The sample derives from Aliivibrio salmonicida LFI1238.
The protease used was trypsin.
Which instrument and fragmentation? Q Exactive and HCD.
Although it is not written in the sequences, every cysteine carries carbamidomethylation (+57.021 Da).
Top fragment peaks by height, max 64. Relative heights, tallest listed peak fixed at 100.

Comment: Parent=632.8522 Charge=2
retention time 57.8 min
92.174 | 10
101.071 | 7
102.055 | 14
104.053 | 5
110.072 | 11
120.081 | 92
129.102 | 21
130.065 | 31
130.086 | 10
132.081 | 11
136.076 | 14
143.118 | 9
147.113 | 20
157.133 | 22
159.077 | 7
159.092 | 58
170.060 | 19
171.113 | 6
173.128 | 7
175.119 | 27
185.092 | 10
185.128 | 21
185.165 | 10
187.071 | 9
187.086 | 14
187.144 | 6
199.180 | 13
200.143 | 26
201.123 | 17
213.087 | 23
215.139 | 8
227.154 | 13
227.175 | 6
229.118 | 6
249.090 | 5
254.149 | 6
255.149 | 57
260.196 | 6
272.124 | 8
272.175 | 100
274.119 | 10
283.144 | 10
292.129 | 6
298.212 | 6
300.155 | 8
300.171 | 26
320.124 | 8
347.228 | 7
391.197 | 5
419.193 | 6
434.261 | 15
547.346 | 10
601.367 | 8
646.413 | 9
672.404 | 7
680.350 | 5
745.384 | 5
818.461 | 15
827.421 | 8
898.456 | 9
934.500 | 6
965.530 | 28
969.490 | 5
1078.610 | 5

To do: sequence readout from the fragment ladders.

For precursor m/z 632.8522 and charge 2+: neutral mass 1263.690 Da.

y-ion series, C-terminus onward, starting at 19.018 (water plus a proton):
y1 147.113: +128.095 = K
y2 260.196: +113.083 = L/I
y3 347.228: +87.032 = S
y4 434.261: +87.033 = S
y5 547.346: +113.085 = L/I
y6 646.413: +99.067 = V
y8 818.461: +172.048 = a gap consistent with D + G
y9 965.530: +147.069 = F
y10 1078.610: +113.080 = L/I
Last y -> MH+ (whole peptide): 186.09 = W

Reading, N- to C-terminus: WLF<172.048>VLSSLK (unresolved stretches are given as masses). I and L are not distinguished.

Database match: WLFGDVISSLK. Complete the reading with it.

172.048 Da is GD, whose residues add up to 172.048.
Its calculated mass is 1263.686 Da, and the precursor gives 1263.690.

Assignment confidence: 99%
Marked peaks: 120.08 [F immonium], 129.10 [y1-H2O], 130.09 [y1-NH3], 147.11 [y1], 159.09 [W immonium], 173.13 [IS-CO internal], 201.12 [IS internal], 260.20 [y2], 272.12 [GDV internal], 272.18 [a2], 300.17 [b2], 320.12 [FGD internal], 347.23 [y3], 419.19 [FGDV internal], 434.26 [y4], 547.35 [y5], 646.41 [y6], 818.46 [y8], 965.53 [y9], 1078.61 [y10]